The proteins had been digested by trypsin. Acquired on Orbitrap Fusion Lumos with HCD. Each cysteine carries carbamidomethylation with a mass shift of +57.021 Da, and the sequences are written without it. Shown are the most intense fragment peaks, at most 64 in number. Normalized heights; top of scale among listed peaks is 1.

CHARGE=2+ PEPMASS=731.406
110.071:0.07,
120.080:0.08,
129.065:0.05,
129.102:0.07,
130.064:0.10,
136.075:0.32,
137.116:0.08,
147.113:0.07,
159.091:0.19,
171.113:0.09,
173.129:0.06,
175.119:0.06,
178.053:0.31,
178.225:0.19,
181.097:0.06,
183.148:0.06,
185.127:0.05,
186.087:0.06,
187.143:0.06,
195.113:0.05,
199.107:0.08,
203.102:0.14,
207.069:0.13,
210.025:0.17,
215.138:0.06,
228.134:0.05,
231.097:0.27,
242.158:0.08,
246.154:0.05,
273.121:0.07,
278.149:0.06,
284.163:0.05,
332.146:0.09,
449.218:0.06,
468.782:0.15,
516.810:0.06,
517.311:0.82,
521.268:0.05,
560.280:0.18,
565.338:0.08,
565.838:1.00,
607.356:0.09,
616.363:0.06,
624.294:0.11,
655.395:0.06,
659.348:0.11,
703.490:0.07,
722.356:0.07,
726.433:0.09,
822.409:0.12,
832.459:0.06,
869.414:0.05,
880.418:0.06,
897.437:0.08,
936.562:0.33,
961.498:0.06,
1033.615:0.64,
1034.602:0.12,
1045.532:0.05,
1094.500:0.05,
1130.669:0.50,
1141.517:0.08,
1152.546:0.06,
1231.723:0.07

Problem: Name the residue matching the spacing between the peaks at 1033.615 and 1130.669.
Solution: For a gap of 97.054, the match is proline (P), with residue mass 97.053.

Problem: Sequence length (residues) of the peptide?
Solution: A total of 14 residues.

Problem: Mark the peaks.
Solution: 137.116: y1-H2O, 171.113: int(TP-CO), 181.097: int(TP-H2O), 185.127: int(LA), 195.113: int(PP), 199.107: int(TP), 203.102: a2, 228.134: int(LN), 231.097: b2, 242.158: y2, 332.146: b3, 468.782: y9(2+), 517.311: y10(2+), 565.838: y11(2+), 607.356: y12-H2O(2+), 616.363: y12(2+), 655.395: y6, 726.433: y7, 936.562: y9, 1033.615: y10, 1130.669: y11, 1231.723: y12

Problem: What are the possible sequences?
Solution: TETPPPLASLNVSK[Label:13C(6)15N(2)] - 0.99